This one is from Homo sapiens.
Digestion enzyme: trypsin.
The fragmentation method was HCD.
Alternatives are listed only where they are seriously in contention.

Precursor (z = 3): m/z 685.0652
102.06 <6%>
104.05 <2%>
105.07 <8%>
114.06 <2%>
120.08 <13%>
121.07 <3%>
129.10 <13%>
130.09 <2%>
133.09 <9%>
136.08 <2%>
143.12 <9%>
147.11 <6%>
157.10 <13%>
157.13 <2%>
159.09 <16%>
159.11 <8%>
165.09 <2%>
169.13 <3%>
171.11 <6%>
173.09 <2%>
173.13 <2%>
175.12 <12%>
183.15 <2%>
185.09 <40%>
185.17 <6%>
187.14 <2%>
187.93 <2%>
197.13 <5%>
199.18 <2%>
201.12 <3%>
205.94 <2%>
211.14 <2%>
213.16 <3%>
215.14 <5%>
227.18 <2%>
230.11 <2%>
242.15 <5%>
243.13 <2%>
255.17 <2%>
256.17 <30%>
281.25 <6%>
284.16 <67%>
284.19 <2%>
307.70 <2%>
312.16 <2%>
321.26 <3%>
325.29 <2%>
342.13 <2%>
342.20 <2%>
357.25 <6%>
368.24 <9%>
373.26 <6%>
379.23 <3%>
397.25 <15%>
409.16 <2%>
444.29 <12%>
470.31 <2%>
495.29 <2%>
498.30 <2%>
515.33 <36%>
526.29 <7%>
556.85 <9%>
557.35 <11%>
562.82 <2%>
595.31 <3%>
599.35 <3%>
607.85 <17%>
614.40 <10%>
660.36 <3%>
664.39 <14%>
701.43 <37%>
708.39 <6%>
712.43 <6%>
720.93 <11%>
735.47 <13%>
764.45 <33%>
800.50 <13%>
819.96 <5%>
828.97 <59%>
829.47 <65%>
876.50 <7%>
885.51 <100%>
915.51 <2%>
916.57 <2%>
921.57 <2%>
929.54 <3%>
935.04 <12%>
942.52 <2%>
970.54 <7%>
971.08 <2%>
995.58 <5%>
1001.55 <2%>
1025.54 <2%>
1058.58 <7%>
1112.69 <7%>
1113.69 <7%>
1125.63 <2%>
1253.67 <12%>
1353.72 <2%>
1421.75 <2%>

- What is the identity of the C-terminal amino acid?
  R (arginine).

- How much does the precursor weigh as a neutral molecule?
  A neutral mass of 2052.174 Da follows from (m/z − 1.00728) × 3.

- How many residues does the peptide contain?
  A total of 19 residues.

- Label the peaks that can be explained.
  y1 +R at 175.12, y3 +VV at 373.26, y4 +A at 444.29, y5 +A at 515.33, y6 +V at 614.40, y6^2 at 307.70, y7 +S at 701.43, y8 +V at 800.50, y9 +E at 929.54, y10 +E at 1058.58, y11^2 +R at 607.85, y12^2 +L at 664.39, y13^2 +L at 720.93, y14^2 +S at 764.45, y15^2 +E at 828.97, y16^2 +L at 885.51, y17^2 +V at 935.04, b1 +[Acetyl]-A at 114.06, b2 +A at 185.09, b3 +V at 284.16, b4 +L at 397.25, b5 +E at 526.29, b9 at 995.58, b9^2 at 498.30, b10^2 +E at 562.82, b11 +E at 1253.67, y15-H2O^2 at 819.96, y16-H2O^2 at 876.50, b4-H2O at 379.23, b6-H2O at 595.31, b7-H2O at 708.39, b13-H2O at 1421.75, a2 at 157.10, a3 at 256.17, int AV-CO at 143.12, int AV at 171.11, int SL-CO at 173.13, int VL-CO at 185.17, int LL-CO at 199.18, int SL at 201.12, int VL at 213.16, int LE-CO at 215.14, int LL at 227.18, int VAA at 242.15, int LE at 243.13, int VLE at 342.20, int SLLR at 470.31, Imm-E at 102.06, y15^2 iso1 at 829.47

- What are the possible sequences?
  - [Acetyl]-AAVLESLLREEVSVAAVVR	confident

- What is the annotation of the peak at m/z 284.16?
  The peak at m/z 284.16 comes from b3, that is, the first 3 residues (AAV), charge 1+.